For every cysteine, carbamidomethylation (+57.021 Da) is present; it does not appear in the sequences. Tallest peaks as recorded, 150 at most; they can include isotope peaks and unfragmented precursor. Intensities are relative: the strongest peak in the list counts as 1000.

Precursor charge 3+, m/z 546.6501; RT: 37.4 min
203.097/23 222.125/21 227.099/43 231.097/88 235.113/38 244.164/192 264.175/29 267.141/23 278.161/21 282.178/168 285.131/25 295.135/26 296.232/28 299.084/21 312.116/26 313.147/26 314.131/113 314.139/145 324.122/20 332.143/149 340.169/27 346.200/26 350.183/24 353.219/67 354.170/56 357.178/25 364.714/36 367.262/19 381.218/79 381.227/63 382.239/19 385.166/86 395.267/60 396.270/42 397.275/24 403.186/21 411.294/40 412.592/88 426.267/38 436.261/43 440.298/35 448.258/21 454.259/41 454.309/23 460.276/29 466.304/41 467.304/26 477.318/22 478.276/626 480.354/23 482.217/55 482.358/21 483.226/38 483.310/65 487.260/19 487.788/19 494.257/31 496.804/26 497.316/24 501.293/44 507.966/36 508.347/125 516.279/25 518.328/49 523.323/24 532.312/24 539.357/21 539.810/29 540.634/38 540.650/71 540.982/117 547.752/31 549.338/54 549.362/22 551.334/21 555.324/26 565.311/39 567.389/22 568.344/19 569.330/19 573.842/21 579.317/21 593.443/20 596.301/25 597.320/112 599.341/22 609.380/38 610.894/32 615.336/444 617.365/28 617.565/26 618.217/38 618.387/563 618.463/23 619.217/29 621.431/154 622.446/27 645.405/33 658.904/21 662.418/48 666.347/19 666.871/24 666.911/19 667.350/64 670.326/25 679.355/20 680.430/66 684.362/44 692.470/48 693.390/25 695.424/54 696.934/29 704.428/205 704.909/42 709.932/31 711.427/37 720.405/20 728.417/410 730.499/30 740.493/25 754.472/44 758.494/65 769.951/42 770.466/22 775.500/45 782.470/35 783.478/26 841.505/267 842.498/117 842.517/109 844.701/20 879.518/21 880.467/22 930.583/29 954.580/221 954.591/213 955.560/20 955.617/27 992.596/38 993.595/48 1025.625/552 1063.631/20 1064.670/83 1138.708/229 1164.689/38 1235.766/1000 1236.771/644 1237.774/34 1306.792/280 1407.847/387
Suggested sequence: TETAPIALILHPHPK
Match probability: 0.99
Modifications: none
Elemental formula: C76H124N20O20
Theoretical neutral mass: 1636.9301 Da
Error: -1.0 ppm
Explained intensity: 63%
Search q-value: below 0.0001
From protein: Alpha/beta hydrolase family protein (CCNA_01943, A0A0H3C8L2)
Precursor neutral mass: 1636.928 Da
Residues the ladder does not order: T1-E2, P14-K15
Ions assigned:
y2	244.164
y3	381.227
y4	478.276
y5	615.336
y6	728.417
y6++	364.714
y7	841.505
y8	954.591
y9	1025.625
y10	1138.708
y11	1235.766
y11++	618.387
y12	1306.792
y13	1407.847
y13++	704.428
b2	231.097
b3	332.143
b4	403.186
b7	684.362
y13-H2O++	695.424
b3-H2O	314.131
b4-H2O	385.166
b5-H2O	482.217
b7-H2O	666.347
p-H2O+++	540.650
p-NH3+++	540.982
int APIA	353.219
int PIAL	395.267
int IALI	411.294
int LILH	477.318
int PIALI	508.347
int PIALIL	621.431
y11 isotope	1236.771
y11 2nd isotope	1237.774

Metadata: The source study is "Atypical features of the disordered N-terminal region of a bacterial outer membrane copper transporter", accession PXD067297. In terms of species, the sample is from Caulobacter vibrioides NA1000. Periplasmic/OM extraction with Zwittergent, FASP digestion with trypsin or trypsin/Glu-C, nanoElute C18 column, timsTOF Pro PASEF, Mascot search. The sample: strain: NA1000; medium: PYE. Digest: trypsin. Spectra were acquired on timsTOF Pro.